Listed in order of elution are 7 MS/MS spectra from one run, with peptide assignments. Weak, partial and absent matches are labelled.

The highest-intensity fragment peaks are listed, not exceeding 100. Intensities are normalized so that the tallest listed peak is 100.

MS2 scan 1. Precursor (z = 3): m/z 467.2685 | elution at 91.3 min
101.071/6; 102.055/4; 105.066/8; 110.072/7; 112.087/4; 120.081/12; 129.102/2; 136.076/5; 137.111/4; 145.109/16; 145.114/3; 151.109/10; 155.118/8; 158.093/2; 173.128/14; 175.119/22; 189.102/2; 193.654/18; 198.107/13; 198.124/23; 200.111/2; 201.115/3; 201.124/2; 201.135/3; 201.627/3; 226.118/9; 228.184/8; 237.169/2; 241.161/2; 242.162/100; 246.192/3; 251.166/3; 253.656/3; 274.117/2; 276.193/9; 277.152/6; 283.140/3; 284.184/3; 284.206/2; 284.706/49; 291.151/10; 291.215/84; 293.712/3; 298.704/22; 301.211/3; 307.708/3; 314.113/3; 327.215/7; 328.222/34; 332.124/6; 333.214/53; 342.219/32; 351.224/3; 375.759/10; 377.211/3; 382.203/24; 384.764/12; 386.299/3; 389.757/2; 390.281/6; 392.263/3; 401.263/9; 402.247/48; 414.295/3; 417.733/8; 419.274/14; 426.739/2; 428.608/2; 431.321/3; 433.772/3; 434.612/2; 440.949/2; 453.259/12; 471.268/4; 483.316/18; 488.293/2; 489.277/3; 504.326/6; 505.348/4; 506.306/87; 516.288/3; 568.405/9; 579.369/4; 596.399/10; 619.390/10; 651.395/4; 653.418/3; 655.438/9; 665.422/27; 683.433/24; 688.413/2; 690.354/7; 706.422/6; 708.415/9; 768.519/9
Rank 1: [iTRAQ4plex]-RLS[Phospho]LSLSQK[iTRAQ4plex], probability 99%
Mods: an iTRAQ 4-plex tag on the N-terminus, phosphorylation on S3 and an iTRAQ 4-plex tag on K9
Explained intensity: 53%
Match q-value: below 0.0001
Source protein: Striated muscle-specific serine/threonine-protein kinase (Speg, Q62407)
Location: 2411-2419
Matched peaks: b3-H3PO4++ 242.162 | y3 506.306 | y1 291.215 | y2-NH3 402.247 | b5-H3PO4++ 342.219 | b5-H3PO4 683.433 | b5-H2O++ 382.203 | b4-H3PO4++ 298.704 | b3-H3PO4 483.316 | whole tag 145.109 | y2 419.274 | int. LS-CO 173.128 | y4 619.390 | b3++ 291.151 | b1++ 151.109 | b4-H3PO4 596.399 | y2-H2O 401.263 | imm Q 101.071 | y5 706.422 | imm R-NH3 112.087 | b1 301.211 | y2-NH3++ 201.627 | a2 386.299 | b2 414.295 | y3-NH3 489.277 | y3++ 253.656 | y3-H2O 488.293 | precursor-H3PO4+++ 434.612 | int. LS 201.124 | y5-H2O 688.413

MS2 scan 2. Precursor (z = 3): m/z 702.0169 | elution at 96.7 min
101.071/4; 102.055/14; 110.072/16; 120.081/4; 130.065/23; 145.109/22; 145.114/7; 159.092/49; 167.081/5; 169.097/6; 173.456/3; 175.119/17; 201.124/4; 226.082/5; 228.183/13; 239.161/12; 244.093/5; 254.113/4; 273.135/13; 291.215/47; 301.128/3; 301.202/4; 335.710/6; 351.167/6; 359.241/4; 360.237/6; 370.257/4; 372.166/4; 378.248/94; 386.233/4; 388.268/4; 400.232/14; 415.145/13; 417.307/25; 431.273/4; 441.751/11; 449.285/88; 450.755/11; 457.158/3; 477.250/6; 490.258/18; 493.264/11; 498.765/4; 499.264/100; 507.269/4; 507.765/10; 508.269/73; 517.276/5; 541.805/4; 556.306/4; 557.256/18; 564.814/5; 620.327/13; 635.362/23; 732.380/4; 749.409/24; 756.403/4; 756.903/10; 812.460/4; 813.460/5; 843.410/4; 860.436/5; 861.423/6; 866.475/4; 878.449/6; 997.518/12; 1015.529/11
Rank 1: [iTRAQ4plex]-K[iTRAQ4plex]PSS[Phospho]ETDIENWASK[iTRAQ4plex], probability 85% / [iTRAQ4plex]-K[iTRAQ4plex]PS[Phospho]SETDIENWASK[iTRAQ4plex], probability 10%
The peaks do not settle the modification site.
Mods: an iTRAQ 4-plex tag on the N-terminus, an iTRAQ 4-plex tag on K1, phosphorylation on S4 and an iTRAQ 4-plex tag on K14
Explained intensity: 60%
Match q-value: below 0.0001
Source protein: Rho GTPase-activating protein 39 (Arhgap39, P59281)
Location: 680-693
Matched peaks (top candidate): y2 378.248 | y3 449.285 | b7-H3PO4++ 508.269 | imm W 159.092 | y1 291.215 | b1 417.307 | y5 749.409 | y4 635.362 | whole tag 145.109 | b7++ 557.256 | imm E 102.055 | b5-H3PO4++ 400.232 | int. NW-CO 273.135 | b6-H3PO4++ 450.755 | b7-H3PO4 1015.529 | y6-NH3 861.423 | b4-H3PO4++ 335.710 | y6 878.449 | y2-H2O 360.237 | int. EN-H2O 226.082 | y6-H2O 860.436 | b8-H3PO4++ 564.814 | int. EN 244.093 | y5-NH3 732.380 | b3++ 301.202 | y3-H2O 431.273 | int. NWA 372.166 | int. NW 301.128

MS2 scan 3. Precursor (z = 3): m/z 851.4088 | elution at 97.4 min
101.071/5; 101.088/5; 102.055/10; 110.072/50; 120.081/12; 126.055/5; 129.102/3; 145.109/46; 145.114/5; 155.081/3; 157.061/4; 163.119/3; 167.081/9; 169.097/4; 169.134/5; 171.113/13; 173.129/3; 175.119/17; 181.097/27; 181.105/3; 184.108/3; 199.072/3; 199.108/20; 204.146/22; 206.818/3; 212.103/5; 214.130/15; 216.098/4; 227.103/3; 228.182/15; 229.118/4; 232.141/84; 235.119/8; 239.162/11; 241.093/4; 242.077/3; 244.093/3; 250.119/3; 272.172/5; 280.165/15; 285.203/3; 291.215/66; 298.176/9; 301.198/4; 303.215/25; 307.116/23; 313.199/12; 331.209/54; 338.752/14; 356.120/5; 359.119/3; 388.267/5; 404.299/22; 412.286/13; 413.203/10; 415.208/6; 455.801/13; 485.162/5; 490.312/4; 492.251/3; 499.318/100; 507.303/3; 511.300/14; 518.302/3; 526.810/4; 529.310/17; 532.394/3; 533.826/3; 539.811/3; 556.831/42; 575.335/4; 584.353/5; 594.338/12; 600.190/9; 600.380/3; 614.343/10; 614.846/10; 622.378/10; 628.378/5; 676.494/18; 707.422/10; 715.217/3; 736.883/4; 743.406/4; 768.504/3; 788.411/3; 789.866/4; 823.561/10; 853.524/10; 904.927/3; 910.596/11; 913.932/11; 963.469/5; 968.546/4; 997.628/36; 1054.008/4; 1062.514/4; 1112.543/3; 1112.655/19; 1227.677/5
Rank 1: [iTRAQ4plex]-SVPTVDS[Phospho]GNEDDDSSFK[iTRAQ4plex]IK[iTRAQ4plex], probability 99%
Mods: an iTRAQ 4-plex tag on the N-terminus, phosphorylation on S7, an iTRAQ 4-plex tag on K17 and an iTRAQ 4-plex tag on K19
Explained intensity: 70%
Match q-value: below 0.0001
Source protein: Eukaryotic translation initiation factor 5B (Eif5b, Q05D44)
Location: 209-227
Matched peaks: y6++ 499.318 | b1 232.141 | y1 291.215 | b2 331.209 | whole tag 145.109 | y7++ 556.831 | y6 997.628 | int. PT-H2O 181.097 | a2 303.215 | a1 204.146 | y2 404.299 | int. PT 199.108 | y7 1112.655 | y3 676.494 | b4 529.310 | int. VPT-H2O 280.165 | y3++ 338.752 | b4-H2O 511.300 | int. PT-CO 171.113 | y4++ 412.286 | y5++ 455.801 | int. SSFK[iTRAQ4plex] 594.338 | b2-H2O 313.199 | imm F 120.081 | y14-H3PO4++ 913.932 | y5 910.596 | y4 823.561 | y8++ M+1 614.846 | int. PTVD 413.203 | y8++ 614.343 | imm E 102.055 | int. VPT 298.176 | y8 1227.677 | b5 628.378 | y15-H3PO4++ 963.469 | y17-H3PO4++ 1062.514 | y6-H2O++ 490.312 | b6 743.406 | int. NE-CO 216.098 | a5 600.380 | int. NE 244.093 | b10-H3PO4 1112.543 | int. SFK[iTRAQ4plex] 507.303 | int. NED 359.119

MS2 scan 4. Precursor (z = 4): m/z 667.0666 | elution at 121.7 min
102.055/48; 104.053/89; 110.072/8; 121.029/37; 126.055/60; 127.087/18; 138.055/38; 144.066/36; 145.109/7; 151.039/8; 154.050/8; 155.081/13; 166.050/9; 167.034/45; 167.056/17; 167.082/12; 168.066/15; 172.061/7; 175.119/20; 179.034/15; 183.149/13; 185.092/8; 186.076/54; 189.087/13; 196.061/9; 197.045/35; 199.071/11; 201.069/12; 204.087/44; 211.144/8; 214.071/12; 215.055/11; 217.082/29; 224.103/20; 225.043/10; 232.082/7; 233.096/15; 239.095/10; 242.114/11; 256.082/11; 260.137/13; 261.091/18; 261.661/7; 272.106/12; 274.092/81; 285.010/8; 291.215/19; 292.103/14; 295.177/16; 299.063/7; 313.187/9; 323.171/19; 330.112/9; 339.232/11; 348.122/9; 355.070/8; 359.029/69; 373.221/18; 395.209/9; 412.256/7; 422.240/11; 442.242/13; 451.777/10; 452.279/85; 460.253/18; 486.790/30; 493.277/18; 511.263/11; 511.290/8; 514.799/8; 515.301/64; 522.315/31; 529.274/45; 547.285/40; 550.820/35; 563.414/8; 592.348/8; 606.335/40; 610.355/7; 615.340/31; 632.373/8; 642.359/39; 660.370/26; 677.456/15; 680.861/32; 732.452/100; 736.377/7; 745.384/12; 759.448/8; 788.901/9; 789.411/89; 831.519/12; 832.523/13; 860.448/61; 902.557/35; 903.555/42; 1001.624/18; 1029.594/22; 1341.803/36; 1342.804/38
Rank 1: [iTRAQ4plex]-DLSSLEAMSEMEAGS[Phospho]PENK[iTRAQ4plex]K[iTRAQ4plex], probability 99%
Mods: an iTRAQ 4-plex tag on the N-terminus, phosphorylation on S15, an iTRAQ 4-plex tag on K19 and an iTRAQ 4-plex tag on K20
Explained intensity: 40%
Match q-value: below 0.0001
Source protein: Terminal uridylyltransferase 7 (Tut7, Q5BLK4)
Location: 158-177
Matched peaks: b6 789.411 | imm M 104.053 | y5++ 452.279 | y7-H3PO4++ 515.301 | b7 860.448 | imm E 102.055 | b4-H2O 529.274 | y5 903.555 | b4 547.285 | b5-H2O 642.359 | y8-H3PO4++ 550.820 | y10-H3PO4++ 680.861 | y9-H3PO4++ 615.340 | y6-H3PO4++ 486.790 | b5 660.370 | y7-H3PO4 1029.594 | y1 291.215 | b3 460.253 | b2 373.221 | y3 677.456 | b1 260.137 | b3-H2O 442.242 | y11-H3PO4++ 745.384 | y3++ 339.232 | int. MSE 348.122 | int. MSE-H2O 330.112 | y12-H3PO4++ 788.901 | y2 563.414 | a5 632.373 | whole tag 145.109

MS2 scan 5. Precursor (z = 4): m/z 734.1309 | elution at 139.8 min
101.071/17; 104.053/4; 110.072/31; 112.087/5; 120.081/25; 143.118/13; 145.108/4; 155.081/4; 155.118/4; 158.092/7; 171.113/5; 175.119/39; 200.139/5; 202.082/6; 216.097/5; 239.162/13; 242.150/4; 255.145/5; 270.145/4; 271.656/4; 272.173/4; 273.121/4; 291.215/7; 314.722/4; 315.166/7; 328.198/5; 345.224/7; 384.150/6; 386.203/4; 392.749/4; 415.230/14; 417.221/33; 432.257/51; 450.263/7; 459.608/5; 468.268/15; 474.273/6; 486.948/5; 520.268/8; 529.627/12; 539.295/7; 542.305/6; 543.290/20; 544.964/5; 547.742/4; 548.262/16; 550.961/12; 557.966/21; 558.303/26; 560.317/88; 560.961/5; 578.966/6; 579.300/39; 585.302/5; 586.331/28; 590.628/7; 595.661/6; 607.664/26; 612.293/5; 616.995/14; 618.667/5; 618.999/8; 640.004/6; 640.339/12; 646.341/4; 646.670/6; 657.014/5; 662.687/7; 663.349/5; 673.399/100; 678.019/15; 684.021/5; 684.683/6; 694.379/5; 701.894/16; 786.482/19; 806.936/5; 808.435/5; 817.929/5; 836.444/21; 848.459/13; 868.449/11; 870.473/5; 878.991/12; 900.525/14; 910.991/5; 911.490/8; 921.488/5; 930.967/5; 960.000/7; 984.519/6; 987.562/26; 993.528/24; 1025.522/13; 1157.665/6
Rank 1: [iTRAQ4plex]-GSQMPLK[iTRAQ4plex]RFS[Phospho]M[Oxidation]EGISNILQSGIR, probability 99%
Mods: an iTRAQ 4-plex tag on the N-terminus, an iTRAQ 4-plex tag on K7, phosphorylation on S10 and oxidation on M11
Explained intensity: 52%
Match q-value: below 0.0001
Source protein: Fasciculation and elongation protein zeta-1 (Fez1, Q8K0X8)
Location: 307-329
Matched peaks: y6 673.399 | y5 560.317 | y4 432.257 | y1 175.119 | b3 417.221 | y9 987.562 | imm F 120.081 | y5-NH3 543.290 | y7 786.482 | imm Q 101.071 | b10-H3PO4++ 701.894 | b4 548.262 | y4-NH3 415.230 | y8 900.525 | b16-H3PO4++ 1025.522 | int. GI-CO 143.118 | b13-H3PO4++ 868.449 | a4 520.268 | y3 345.224 | y1-NH3 158.092 | int. ISN 315.166 | int. SN 202.082 | y11 1157.665 | y5-H2O 542.305 | imm R-NH3 112.087 | int. SQ 216.097 | int. GI 171.113 | y3-NH3 328.198 | y5-H2O++ 271.656 | int. LQ 242.150 | imm M 104.053 | int. QSG 273.121 | int. LQSG 386.203 | whole tag 145.108

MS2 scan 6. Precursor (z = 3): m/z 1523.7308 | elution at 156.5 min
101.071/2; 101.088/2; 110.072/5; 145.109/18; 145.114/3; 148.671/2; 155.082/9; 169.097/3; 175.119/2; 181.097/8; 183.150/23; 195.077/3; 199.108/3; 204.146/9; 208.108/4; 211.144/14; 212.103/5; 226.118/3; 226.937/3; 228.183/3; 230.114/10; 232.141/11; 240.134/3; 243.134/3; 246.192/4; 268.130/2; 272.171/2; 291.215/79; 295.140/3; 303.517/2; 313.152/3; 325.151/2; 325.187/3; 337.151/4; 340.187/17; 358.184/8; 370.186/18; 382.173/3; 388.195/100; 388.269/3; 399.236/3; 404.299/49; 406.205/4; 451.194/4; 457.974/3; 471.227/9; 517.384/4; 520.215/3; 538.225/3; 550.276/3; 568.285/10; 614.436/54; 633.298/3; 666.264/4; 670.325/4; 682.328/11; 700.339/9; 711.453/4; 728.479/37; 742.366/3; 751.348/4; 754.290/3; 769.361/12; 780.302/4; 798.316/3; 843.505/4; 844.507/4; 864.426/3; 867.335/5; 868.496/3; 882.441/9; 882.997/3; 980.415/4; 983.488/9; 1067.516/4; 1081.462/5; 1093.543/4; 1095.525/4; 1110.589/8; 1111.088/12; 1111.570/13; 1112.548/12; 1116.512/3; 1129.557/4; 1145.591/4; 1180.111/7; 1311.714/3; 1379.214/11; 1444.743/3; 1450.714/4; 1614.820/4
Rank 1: [iTRAQ4plex]-SSS[Phospho]PTNSLTQPIEMPTLSSS[Phospho]PTEERPTVGPGQQDNPLLK[iTRAQ4plex], probability 25% / [iTRAQ4plex]-SSS[Phospho]PTNS[Phospho]LTQPIEMPTLSSSPTEERPTVGPGQQDNPLLK[iTRAQ4plex], probability 20% / [iTRAQ4plex]-SSS[Phospho]PTNSLTQPIEMPTLS[Phospho]SSPTEERPTVGPGQQDNPLLK[iTRAQ4plex], probability 5% / [iTRAQ4plex]-SS[Phospho]SPTNSLTQPIEMPTLSSS[Phospho]PTEERPTVGPGQQDNPLLK[iTRAQ4plex], probability 5%
The peaks do not settle the modification site.
Matched peaks (top candidate): b3-H3PO4 388.195 | y1 291.215 | y4 614.436 | y2 404.299 | y5 728.479 | int. PI-CO 183.150 | whole tag 145.109 | int. PIE 340.187 | int. PI 211.144 | y19++ M+1 1111.088 | b1 232.141 | int. TQ 230.114 | int. PIEM 471.227 | b6-H3PO4 700.339 | a1 204.146 | int. GP 155.082 | int. PT-H2O 181.097 | y19++ 1110.589 | int. NP 212.103 | b9-H2O 1081.462 | b7-H2O 867.335 | b8-H2O 980.415 | y5-NH3 711.453 | y6 M+1 844.507 | b10-H3PO4 1129.557 | y6 843.505 | y3 517.384 | b6-H2O 780.302 | b5-H2O 666.264 | int. QP 226.118 | int. NPL 325.187 | b6 798.316 | int. PT 199.108 | int. PTN 313.152 | int. PTN-H2O 295.140 | int. IE 243.134 | imm Q 101.071

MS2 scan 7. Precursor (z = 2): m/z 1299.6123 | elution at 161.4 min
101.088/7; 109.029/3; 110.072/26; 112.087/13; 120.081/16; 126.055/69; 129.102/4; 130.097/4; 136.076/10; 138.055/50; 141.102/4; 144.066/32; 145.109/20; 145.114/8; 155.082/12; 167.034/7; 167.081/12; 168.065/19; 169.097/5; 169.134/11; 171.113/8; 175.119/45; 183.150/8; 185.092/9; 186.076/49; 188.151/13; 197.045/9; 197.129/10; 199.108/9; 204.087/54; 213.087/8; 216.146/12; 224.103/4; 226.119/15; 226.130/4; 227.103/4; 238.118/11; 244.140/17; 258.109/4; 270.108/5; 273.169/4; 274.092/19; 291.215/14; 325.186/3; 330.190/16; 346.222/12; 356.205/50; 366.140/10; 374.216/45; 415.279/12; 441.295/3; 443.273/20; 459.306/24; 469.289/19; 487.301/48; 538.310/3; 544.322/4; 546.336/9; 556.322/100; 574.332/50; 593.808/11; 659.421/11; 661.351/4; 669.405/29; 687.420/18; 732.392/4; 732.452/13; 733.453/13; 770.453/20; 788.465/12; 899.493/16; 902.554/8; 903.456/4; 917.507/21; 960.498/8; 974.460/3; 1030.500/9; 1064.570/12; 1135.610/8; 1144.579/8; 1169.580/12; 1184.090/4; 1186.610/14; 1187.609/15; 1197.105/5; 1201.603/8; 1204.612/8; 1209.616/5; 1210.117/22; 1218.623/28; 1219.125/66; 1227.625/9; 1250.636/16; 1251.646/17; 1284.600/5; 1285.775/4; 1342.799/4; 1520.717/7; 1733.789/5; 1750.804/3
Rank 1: [iTRAQ4plex]-AGTLSITEFADM[Oxidation]LSGNAGGFRS[Phospho]R, probability 99%
Mods: an iTRAQ 4-plex tag on the N-terminus, oxidation on M12 and phosphorylation on S22
Explained intensity: 43%
Source protein: Plectin (Plec, Q9QXS1)
Location: 4368-4390
Matched peaks: b5-H2O 556.322 | b5 574.332 | b3-H2O 356.205 | b4 487.301 | y1 175.119 | b3 374.216 | b6-H2O 669.405 | a4 459.306 | b8 917.507 | whole tag 145.109 | b7-H2O 770.453 | b4-H2O 469.289 | b6 687.420 | b11 M+1 1251.646 | y2-H3PO4 244.140 | b8-H2O 899.493 | imm F 120.081 | b11 1250.636 | imm R-NH3 112.087 | a1 188.151 | a3 346.222 | b7 788.465 | b1 216.146 | b9 1064.570 | a6 659.421 | a5 546.336 | b10 1135.610 | y6-H3PO4 661.351 | y9-H3PO4 903.456 | b2 273.169 | y7-H3PO4 732.392

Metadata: The sample analysed here came from Mus musculus. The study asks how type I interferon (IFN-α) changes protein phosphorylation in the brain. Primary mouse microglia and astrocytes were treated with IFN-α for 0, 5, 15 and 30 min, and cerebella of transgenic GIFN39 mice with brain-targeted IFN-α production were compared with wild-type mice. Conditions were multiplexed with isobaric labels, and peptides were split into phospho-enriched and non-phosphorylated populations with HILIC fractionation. Recorded for this sample: material: primary astrocytes; extract: singly phosphorylated peptides; fraction: 2. The proteins had been digested by trypsin. Instrument: Q Exactive.